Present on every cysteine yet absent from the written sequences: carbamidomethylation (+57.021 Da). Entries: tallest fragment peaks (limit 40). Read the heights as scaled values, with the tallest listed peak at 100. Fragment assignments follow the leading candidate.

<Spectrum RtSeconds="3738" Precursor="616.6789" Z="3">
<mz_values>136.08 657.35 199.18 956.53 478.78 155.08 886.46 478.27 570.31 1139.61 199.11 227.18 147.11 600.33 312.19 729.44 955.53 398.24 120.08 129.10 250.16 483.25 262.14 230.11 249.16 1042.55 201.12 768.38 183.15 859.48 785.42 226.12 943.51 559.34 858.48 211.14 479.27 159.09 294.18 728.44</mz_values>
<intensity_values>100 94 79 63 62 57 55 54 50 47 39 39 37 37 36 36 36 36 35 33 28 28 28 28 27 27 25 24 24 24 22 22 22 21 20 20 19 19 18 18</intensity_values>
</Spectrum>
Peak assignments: 147.11 -> y1, 262.14 -> y2, 600.33 -> y5, 657.35 -> y6, 785.42 -> y7, 886.46 -> y8, 1042.55 -> y10, 1139.61 -> y11, 570.31 -> y11^2+, 227.18 -> b2, 398.24 -> b4, 129.10 -> y1-H2O, 768.38 -> y7-NH3, 478.27 -> b5-NH3, 199.18 -> a2, 155.08 -> internal PG, 183.15 -> internal PL-CO, 199.11 -> internal TP, 201.12 -> internal VT, 211.14 -> internal PL, 226.12 -> internal PQ, 230.11 -> internal TQ, 294.18 -> internal PLT-H2O, 312.19 -> internal PLT
Interpretation: ILGNPLTPGVTQGPQIDK
Match probability: 99%
Mods: none
Chemical formula: C82H138N22O26
Monoisotopic mass: 1847.0153 Da
Precursor mass error: -0.2 ppm
Matched intensity: 63%
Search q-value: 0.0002
Protein: Aldehyde dehydrogenase 1A1 (ALDH1A1, P00352)
Taxon: Homo sapiens
Order taken from the database: G3-N4, P5-T7, G9-V10, P14-I16

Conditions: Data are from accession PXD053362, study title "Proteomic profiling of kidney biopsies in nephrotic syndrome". The sample derives from Homo sapiens. Experimental condition: material: laser-microdissected kidney biopsy tissue (FFPE); clinical group: idiopathic nephrotic syndrome. Protein cleavage by trypsin. Data were collected with HCD fragmentation on Orbitrap Exploris 480.